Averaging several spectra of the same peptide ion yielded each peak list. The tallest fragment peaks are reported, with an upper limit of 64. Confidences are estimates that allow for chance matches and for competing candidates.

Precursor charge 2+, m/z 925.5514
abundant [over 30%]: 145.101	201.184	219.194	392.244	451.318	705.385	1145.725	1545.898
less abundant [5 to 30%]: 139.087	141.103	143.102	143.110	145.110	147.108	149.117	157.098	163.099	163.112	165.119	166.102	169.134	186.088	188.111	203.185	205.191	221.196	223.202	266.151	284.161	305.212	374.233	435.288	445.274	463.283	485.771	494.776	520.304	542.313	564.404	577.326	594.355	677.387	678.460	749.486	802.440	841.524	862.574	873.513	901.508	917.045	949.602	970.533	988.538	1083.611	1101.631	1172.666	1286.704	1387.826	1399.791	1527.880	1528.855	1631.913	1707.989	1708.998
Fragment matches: y1 +K[iTRAQ8plex] 451.318, y2 +L 564.404, y4 +AN 749.486, y5 +L 862.574, y6 +S 949.602, y8 +PV 1145.725, y11 +GGQ 1387.826, b1 +[iTRAQ8plex]-S 392.244, b2 +A 463.283, b3 +G 520.304, b4 +G 577.326, b5 +Q 705.385, b6 +P 802.440, b7 +V 901.508, b8 +S 988.538, b9 +L 1101.631, b10 +A 1172.666, b11 +N 1286.704, b12 +L 1399.791, b2-H2O 445.274, b8-H2O 970.533, b9-H2O 1083.611, a2 435.288, a5 677.387, a7 873.513, parent-NH3²⁺ 917.045, internal-GQ 186.088, internal-PVS-H2O 266.151, internal-PVS 284.161, intact tag 305.212
Candidate peptides:
#1 [iTRAQ8plex]-SAGGQPVSLANLK[iTRAQ8plex]: 99%
Formula: C67[13C]14H140N22[15N]2O24 | Explained intensity: 50% | From protein: Tryptophanase (tnaA, P0A853) | Location: 199-211 | Species: Escherichia coli | Order not shown by the fragments: none

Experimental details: Organism(s): Escherichia coli. Ions fragmented via HCD.